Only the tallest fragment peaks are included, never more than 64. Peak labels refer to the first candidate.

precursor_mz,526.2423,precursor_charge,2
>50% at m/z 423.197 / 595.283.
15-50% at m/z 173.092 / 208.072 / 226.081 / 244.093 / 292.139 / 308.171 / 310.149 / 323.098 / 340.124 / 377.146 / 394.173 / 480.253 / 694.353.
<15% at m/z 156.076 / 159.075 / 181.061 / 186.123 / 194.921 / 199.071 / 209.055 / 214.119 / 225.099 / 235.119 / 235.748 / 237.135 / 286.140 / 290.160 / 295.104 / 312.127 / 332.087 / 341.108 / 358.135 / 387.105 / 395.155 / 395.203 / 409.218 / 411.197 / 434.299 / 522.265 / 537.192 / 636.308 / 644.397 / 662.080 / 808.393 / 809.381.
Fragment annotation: 173.09 y2 +PG, 310.15 y3 +H, 409.22 y4 +V, 480.25 y5 +A, 595.28 y6 +D, 694.35 y7 +V, 808.39 y8 +N, 244.09 b2 +EN, 358.14 b3 +N, 292.14 y3-H2O, 226.08 b2-H2O, 340.12 b3-H2O, 341.11 b3-NH3, 186.12 internal-NV-CO, 214.12 internal-NV, 235.12 internal-HP, 237.14 internal-VH, 286.14 internal-VDA, 308.17 internal-AVH, 423.20 internal-DAVH
Top candidate: ENNVDAVHPG
Match confidence: 0.99
Modifications: none
Matched intensity: 67%
Bonds covered: 7 of 9
Species: Homo sapiens
Observed mass: 1050.470 Da
Termini: one end was not made by the enzyme

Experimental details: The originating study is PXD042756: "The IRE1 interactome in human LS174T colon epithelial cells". Origin (species): Homo sapiens. The sample: strain: LS174T; material: colon epithelial cell line. Protein digestion was performed with trypsin. MS instrument: Q Exactive. Peaks come from MaxQuant's processed lists, in which most multiply charged fragments are given as 1+.